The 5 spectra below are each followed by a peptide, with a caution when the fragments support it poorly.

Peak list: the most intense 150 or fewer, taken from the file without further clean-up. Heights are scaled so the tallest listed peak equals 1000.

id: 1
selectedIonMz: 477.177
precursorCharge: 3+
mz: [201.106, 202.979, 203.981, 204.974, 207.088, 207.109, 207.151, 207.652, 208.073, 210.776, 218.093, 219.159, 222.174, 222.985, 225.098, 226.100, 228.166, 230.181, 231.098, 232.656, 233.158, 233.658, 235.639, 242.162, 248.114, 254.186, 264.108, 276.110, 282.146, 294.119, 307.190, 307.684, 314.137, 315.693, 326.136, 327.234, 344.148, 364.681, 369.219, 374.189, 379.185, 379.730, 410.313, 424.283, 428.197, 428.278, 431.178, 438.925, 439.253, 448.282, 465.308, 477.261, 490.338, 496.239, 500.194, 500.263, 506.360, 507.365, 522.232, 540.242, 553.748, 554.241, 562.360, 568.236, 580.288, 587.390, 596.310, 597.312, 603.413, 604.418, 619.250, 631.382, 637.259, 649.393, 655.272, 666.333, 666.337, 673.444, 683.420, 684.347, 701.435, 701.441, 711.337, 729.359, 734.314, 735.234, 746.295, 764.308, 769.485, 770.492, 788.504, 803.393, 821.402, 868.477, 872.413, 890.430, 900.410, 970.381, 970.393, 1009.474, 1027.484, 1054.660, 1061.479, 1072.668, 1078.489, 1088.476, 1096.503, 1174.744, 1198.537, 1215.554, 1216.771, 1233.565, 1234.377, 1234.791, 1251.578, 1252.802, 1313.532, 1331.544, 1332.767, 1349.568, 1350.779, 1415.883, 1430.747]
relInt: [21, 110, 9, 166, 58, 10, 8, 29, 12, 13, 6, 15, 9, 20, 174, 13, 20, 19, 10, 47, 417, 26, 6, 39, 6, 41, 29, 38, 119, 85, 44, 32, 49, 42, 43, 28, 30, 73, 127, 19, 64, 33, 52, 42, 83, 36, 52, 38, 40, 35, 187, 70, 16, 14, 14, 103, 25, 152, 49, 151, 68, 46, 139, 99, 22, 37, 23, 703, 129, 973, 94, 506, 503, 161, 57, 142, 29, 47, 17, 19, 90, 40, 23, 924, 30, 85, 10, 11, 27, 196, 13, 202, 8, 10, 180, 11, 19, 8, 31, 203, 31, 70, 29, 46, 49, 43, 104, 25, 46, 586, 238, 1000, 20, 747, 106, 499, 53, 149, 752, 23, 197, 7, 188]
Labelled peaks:
y3 +STR[Label:13C(6)]	369.219
y4 +M	500.263
y5 +P	597.312
y6 +S[Phospho]	764.308
b2 +HS	225.098
y5-NH3	580.288
y6-H3PO4	666.333
y6-H2O	746.295
y7-H3PO4	803.393
y8-H3PO4	970.393
y9-H3PO4++	554.241
b2-H2O	207.088
b3-H2O	344.148
b4-H3PO4	431.178
b5-H3PO4	568.236
b6-H3PO4	735.234
b2 M+1	226.100
Match: HSHS[Phospho]HS[Phospho]PMSTR[Label:13C(6)] (moderate, 75%) / HS[Phospho]HSHS[Phospho]PMSTR[Label:13C(6)] (very weak, 15%)
Positional isomers that this scan does not fully resolve.
Species: Homo sapiens | Neutral mass: 1428.509 Da

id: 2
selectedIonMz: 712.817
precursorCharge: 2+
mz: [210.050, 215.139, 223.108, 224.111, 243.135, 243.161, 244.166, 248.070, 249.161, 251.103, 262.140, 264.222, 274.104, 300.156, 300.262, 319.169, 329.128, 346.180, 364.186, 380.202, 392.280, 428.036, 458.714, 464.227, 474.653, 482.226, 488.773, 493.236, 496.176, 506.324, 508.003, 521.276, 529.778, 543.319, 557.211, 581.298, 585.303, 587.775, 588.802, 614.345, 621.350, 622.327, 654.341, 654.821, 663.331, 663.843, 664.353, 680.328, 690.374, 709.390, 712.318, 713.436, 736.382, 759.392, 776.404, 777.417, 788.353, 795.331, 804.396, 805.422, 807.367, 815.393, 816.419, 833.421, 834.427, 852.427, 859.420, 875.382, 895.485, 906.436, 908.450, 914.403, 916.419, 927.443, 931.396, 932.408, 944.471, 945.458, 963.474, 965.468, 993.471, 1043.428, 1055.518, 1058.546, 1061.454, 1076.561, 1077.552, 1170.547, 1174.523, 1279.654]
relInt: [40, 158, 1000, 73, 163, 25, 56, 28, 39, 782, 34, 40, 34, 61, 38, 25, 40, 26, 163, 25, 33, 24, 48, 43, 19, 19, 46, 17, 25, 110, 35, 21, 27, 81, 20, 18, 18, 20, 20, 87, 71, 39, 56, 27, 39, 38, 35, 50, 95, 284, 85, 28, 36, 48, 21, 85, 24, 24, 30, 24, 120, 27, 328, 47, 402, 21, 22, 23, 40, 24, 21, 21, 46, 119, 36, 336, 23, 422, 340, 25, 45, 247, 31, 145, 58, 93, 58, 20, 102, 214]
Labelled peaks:
y2 +LK[Label:2H(4)]	264.222
y3 +Q	392.280
y4 +N	506.324
y5 +D	621.350
y6 +S[Phospho]	788.353
y7 +S	875.382
y8 +G	932.408
y9 +E	1061.454
y10 +L	1174.523
y10++	587.775
b2 +SY	251.103
b3 +L	364.186
b4 +E	493.236
y6-H3PO4	690.374
y7-H3PO4	777.417
y8-H3PO4	834.427
y8-H2O	914.403
y9-H3PO4	963.474
y9-H2O	1043.428
y9-H3PO4++	482.226
y10-H3PO4	1076.561
b3-H2O	346.180
a2	223.108
precursor-H3PO4++	663.843
internal-LE-CO	215.139
internal-LE	243.135
internal-EGS	274.104
internal-LEG	300.156
a2 M+1	224.111
precursor-H3PO4++ M+1	664.353
y10-H3PO4 M+1	1077.552
Match: SYLEGSS[Phospho]DNQLK[Label:2H(4)] (strong, 90%) / SYLEGS[Phospho]SDNQLK[Label:2H(4)] (very weak, 5%)
Positional isomers that this scan does not fully resolve.
Theoretical neutral mass: 1423.6170 Da | Species: Homo sapiens | Neutral mass: 1423.619 Da | Order taken from the database: S1-Y2, L11-K12

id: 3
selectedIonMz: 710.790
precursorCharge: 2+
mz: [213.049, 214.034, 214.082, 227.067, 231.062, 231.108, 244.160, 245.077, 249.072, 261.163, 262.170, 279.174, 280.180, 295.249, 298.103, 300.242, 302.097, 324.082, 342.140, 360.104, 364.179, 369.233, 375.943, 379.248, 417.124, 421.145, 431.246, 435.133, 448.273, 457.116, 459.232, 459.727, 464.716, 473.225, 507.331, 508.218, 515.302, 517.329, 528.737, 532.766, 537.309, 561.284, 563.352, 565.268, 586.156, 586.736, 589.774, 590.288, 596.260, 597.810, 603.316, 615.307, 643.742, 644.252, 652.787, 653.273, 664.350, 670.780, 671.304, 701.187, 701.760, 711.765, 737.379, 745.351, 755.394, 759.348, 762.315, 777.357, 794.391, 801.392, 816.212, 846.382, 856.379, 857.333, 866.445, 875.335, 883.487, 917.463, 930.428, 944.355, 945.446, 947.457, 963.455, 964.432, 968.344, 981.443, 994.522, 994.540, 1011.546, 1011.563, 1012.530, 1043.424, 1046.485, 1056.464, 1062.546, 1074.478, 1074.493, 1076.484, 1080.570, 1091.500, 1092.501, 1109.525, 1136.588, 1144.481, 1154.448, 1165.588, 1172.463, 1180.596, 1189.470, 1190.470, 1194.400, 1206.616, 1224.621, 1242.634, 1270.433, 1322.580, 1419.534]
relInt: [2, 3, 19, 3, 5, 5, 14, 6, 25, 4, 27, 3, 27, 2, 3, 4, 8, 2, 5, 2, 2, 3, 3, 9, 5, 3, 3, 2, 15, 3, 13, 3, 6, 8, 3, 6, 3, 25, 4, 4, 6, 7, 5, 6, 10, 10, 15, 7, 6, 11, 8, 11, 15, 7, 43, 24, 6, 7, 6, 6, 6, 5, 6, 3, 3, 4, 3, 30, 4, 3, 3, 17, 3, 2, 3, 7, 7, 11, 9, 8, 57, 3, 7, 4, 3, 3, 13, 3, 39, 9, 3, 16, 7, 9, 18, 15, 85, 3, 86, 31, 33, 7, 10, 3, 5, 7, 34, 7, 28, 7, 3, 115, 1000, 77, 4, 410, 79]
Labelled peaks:
y2 +EK[Label:2H(4)]	280.180
y3 +V	379.248
y6 +TDS[Phospho]	762.315
y8 +GR[Label:13C(6)]	981.443
y9 +Q	1109.525
b8	875.335
b11 +S[Phospho]VE	1270.433
y2-H2O	262.170
y4-H3PO4	448.273
y5-NH3	644.252
y6-H3PO4	664.350
y8-H3PO4	883.487
y8-H2O	963.455
y8-NH3	964.432
y9-H3PO4	1011.546
y9-H2O	1091.500
y9-NH3	1092.501
y10-H3PO4++	589.774
b3-H3PO4	214.082
b4-H3PO4	342.140
b6-H3PO4	561.284
b8-H3PO4	777.357
b8-H2O	857.333
b9-H3PO4	944.355
b10-H3PO4	1043.424
b11-H3PO4	1172.463
b11-H3PO4++	586.736
precursor-H2O++	701.760
Match: SGS[Phospho]QGR[Label:13C(6)]TDS[Phospho]VEK[Label:2H(4)] (moderate, 80%) / S[Phospho]GSQGR[Label:13C(6)]TDS[Phospho]VEK[Label:2H(4)] (very weak, 5%) / something unlisted (very weak, 15%)
Positional isomers that this scan does not fully resolve.
Species: Homo sapiens | Neutral mass: 1419.565 Da

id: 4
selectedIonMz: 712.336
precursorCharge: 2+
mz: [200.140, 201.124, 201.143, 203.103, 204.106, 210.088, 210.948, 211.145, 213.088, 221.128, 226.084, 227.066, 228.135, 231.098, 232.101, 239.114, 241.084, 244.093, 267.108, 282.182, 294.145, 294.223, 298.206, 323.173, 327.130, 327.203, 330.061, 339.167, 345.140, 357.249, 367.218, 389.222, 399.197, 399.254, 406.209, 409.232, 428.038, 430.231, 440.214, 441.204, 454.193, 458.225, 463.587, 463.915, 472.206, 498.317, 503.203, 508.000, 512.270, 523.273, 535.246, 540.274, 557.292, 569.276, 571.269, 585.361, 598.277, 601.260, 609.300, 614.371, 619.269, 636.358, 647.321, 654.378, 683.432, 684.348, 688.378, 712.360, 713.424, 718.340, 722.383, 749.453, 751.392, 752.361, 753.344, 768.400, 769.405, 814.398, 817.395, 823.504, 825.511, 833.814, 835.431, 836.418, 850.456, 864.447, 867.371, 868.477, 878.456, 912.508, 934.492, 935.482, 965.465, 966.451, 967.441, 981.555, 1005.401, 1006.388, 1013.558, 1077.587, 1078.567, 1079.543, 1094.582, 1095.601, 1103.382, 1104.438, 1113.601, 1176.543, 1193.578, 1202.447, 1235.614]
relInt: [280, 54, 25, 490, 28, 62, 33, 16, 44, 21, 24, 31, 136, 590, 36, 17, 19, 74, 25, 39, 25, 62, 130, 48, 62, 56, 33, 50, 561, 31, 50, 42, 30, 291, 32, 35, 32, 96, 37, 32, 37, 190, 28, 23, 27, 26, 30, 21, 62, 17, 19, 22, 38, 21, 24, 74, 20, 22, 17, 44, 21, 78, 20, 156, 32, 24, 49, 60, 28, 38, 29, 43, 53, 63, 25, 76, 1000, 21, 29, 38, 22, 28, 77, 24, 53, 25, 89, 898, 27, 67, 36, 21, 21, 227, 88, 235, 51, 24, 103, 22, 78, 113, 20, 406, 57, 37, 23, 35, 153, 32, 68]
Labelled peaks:
y2 +FK[Label:2H(4)]	298.206
y3 +T	399.254
y4 +V	498.317
y5 +S	585.361
y6 +S[Phospho]	752.361
y7 +D	867.371
y8 +V	966.451
y9 +L	1079.543
y9++	540.274
y10 +N	1193.578
b2 +TE	231.098
b3 +N	345.140
b4 +L	458.225
b5 +V	557.292
y6-H3PO4	654.378
y7-H3PO4	769.405
y8-H3PO4	868.477
y9-H3PO4	981.555
y10-H3PO4	1095.601
y10-NH3	1176.543
b2-H2O	213.088
b3-H2O	327.130
b4-H2O	440.214
b4-NH3	441.204
a2	203.103
a4	430.231
internal-NL-CO	200.140
internal-VT	201.124
internal-EN-H2O	226.084
internal-NL	228.135
internal-EN	244.093
internal-NLV	327.203
internal-NL-CO M+1	201.143
a2 M+1	204.106
b2 M+1	232.101
y8 M+1	967.441
Match: TENLVDS[Phospho]SVTFK[Label:2H(4)] (strong, 95%)
Theoretical neutral mass: 1422.6581 Da | Species: Homo sapiens | Neutral mass: 1422.657 Da | Order taken from the database: T1-E2, F11-K12

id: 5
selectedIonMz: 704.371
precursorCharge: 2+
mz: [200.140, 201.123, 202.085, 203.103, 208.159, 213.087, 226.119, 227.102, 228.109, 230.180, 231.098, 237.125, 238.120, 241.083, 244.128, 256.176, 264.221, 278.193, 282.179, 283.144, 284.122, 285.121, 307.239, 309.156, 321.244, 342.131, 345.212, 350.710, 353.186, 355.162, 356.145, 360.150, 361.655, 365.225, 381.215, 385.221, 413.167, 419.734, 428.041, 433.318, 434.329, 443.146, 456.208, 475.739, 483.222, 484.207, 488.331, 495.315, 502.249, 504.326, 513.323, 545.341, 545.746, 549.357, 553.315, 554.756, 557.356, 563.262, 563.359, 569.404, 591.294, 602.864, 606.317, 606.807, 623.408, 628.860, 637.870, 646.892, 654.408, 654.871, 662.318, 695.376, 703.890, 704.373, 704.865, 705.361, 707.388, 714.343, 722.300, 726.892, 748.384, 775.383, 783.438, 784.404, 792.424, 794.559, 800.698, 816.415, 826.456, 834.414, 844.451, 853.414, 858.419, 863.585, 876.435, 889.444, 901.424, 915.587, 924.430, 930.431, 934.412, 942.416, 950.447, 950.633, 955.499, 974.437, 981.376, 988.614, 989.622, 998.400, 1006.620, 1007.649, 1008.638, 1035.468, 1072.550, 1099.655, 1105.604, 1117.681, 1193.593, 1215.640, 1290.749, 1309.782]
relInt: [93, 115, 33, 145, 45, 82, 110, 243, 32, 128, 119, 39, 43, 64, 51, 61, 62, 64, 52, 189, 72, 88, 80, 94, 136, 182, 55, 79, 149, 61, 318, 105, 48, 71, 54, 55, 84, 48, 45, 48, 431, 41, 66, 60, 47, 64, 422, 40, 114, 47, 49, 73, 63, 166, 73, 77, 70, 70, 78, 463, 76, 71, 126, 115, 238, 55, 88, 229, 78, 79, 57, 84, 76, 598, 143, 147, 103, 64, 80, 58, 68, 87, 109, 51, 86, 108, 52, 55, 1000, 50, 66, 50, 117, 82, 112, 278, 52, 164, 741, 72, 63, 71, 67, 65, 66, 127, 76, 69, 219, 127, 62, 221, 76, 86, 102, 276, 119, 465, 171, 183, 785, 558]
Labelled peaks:
y2 +LK[Label:2H(4)]	264.221
y3 +G	321.244
y4 +L	434.329
y5 +D	549.357
y7 +LK[Label:2H(4)]	794.559
y10 +GSS[Phospho]	1105.604
y10++	553.315
b4	360.150
y8-H3PO4	863.585
y10-H3PO4	1007.649
y10-H3PO4++	504.326
y11-H2O	1215.640
b3-H2O	285.121
b8-H3PO4++	381.215
b9-H3PO4	876.435
precursor-H2O++	695.376
precursor++	704.373
precursor++ M+1	704.865
precursor++ M+2	705.361
y10-H3PO4 M+1	1008.638
Match: SSQGSS[Phospho]LK[Label:2H(4)]DLGLK[Label:2H(4)] (moderate, 75%) / SSQGS[Phospho]SLK[Label:2H(4)]DLGLK[Label:2H(4)] (very weak, 25%)
Positional isomers that this scan does not fully resolve.
Species: Homo sapiens | Neutral mass: 1406.727 Da

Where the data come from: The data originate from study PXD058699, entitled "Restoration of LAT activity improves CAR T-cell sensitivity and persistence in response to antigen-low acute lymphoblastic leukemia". The sample is from Homo sapiens. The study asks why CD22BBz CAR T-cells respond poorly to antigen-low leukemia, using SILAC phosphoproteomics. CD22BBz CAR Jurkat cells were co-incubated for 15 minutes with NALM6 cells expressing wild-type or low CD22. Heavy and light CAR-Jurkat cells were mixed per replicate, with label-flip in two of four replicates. Cleavage enzyme: trypsin. MS instrument: Q Exactive HF-X. The peak lists were processed by MaxQuant, which moves fragments of known charge to their 1+ m/z.